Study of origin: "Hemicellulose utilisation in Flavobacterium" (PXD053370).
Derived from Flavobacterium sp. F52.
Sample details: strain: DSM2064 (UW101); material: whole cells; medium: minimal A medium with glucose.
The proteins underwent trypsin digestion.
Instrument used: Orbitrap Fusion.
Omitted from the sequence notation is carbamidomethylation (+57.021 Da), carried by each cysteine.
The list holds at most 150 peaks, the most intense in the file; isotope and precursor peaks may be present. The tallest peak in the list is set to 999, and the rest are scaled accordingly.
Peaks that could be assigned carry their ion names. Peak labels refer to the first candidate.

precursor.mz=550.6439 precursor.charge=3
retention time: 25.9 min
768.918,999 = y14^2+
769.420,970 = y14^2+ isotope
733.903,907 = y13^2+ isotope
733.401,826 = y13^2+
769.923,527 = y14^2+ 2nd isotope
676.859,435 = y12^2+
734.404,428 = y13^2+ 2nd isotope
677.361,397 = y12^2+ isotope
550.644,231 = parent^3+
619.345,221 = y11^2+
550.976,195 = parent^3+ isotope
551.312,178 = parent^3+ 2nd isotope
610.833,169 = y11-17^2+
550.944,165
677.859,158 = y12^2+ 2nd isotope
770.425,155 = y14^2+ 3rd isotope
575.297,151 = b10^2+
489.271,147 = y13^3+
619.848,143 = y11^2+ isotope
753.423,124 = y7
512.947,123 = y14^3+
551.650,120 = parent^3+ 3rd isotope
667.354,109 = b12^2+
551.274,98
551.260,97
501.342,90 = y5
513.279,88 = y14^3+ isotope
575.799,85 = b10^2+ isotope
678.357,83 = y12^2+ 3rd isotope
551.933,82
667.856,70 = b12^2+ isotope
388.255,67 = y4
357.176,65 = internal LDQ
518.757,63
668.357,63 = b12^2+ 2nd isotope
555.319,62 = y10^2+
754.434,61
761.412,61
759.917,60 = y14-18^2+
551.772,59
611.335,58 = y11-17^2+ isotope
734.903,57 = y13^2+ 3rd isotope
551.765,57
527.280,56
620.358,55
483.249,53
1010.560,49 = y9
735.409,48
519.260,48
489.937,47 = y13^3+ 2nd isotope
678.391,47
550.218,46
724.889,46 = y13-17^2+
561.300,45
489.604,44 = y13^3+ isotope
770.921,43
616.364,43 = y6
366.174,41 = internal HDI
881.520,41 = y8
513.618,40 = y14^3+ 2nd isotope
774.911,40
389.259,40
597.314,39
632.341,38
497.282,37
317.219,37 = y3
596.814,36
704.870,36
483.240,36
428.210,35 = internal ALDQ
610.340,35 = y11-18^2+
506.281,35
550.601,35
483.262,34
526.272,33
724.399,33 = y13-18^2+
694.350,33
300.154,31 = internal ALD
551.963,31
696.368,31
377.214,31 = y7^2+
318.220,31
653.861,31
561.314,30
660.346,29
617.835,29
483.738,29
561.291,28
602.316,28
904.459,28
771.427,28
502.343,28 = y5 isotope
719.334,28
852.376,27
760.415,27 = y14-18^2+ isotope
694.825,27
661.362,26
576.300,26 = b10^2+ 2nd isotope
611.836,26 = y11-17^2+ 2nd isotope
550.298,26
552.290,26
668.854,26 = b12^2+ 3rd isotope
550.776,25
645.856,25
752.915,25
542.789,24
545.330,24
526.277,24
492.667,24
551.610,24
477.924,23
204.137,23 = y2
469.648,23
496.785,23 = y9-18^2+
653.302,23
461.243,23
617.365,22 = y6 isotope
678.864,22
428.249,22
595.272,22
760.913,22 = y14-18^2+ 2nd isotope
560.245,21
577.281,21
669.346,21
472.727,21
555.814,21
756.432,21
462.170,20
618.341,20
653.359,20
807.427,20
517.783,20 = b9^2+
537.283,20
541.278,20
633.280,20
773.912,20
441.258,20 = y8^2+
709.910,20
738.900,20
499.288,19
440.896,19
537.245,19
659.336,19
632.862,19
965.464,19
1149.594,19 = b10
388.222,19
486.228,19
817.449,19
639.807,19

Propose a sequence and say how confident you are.
IALDQVEKHDIAIGK
How sure: confident, 99%